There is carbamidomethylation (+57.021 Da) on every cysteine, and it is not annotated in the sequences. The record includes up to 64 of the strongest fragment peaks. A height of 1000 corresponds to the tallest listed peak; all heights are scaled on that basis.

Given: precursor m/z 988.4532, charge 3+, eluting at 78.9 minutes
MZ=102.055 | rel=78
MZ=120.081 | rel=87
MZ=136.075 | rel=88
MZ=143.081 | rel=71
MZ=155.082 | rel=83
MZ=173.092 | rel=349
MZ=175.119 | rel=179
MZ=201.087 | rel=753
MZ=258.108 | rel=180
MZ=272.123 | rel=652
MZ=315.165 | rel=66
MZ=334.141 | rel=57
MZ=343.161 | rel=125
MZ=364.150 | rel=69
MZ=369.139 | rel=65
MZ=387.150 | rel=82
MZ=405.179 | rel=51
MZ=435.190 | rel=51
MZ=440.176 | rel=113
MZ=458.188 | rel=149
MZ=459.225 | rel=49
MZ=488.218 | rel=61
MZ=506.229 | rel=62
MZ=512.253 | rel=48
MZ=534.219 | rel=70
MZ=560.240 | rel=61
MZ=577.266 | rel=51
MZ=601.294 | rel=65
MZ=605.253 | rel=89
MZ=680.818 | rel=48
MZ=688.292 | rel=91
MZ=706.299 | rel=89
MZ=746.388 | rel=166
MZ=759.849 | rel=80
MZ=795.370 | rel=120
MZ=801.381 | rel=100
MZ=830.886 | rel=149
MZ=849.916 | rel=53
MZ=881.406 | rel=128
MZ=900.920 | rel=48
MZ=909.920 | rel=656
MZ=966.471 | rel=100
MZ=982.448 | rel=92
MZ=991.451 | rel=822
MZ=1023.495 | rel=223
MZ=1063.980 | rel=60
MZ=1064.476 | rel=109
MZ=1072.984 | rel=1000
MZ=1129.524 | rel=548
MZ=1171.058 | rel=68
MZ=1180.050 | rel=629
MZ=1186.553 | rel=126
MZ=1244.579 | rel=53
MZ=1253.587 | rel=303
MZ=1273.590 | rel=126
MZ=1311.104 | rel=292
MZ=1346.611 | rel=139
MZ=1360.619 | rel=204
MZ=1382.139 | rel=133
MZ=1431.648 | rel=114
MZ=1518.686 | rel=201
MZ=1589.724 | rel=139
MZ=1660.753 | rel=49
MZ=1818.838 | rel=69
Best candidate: AEAADFTLYYGTAASASSYGGYGGNTNKR (0.99)
Modified residues: none; Formula: C129H187N35O46; Bonds covered: 21 of 28; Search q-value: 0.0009; From protein: PsbP C-terminal domain-containing protein (AXG93_1823s1040, A0A176VY28); Residues: 139-167; Protein's organism: Marchantia polymorpha; Measured neutral mass: 2962.338 Da; Termini: one end was not made by the enzyme
Peaks accounted for:
102.055  E immonium
120.081  F immonium
136.075  Y immonium
143.081  internal AA
173.092  a2
175.119  y1
201.087  b2
258.108  internal AAD
272.123  b3
315.165  a4
334.141  internal ADF
343.161  b4
364.150  internal DFT
387.150  internal EAAD
405.179  internal AADF
435.190  internal ADFT
440.176  b5-H2O
458.188  b5
512.253  y10++
605.253  b6
680.818  y13++
688.292  b7-H2O
706.299  b7
746.388  y7
759.849  y15++
795.370  y16++
801.381  b8-H2O
830.886  y17++
881.406  y18++
900.920  y19-H2O++
909.920  y19++
966.471  y9
982.448  b9
991.451  y20++
1023.495  y10
1063.980  y21-H2O++
1064.476  y21-NH3++
1072.984  y21++
1129.524  y22++
1180.050  y23++
1186.553  y11
1244.579  y24-H2O++
1253.587  y24++
1273.590  y12
1311.104  y25++
1346.611  y26++
1360.619  y13
1382.139  y27++
1431.648  y14
1518.686  y15
1589.724  y16
1660.753  y17
1818.838  y19

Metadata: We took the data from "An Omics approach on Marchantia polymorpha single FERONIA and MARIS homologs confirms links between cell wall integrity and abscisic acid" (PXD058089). The analysed material came from Marchantia polymorpha. Sample conditions: run type: fraction series; material: thallus with rhizoids; pooled conditions: Tak-1, Tak-2, Mpfer-1, Mpmri-1; extract: strong cation exchange fractionation; fraction: SCX fraction 7. Proteins were subjected to digestion with trypsin. Measured on Q Exactive Plus (HCD).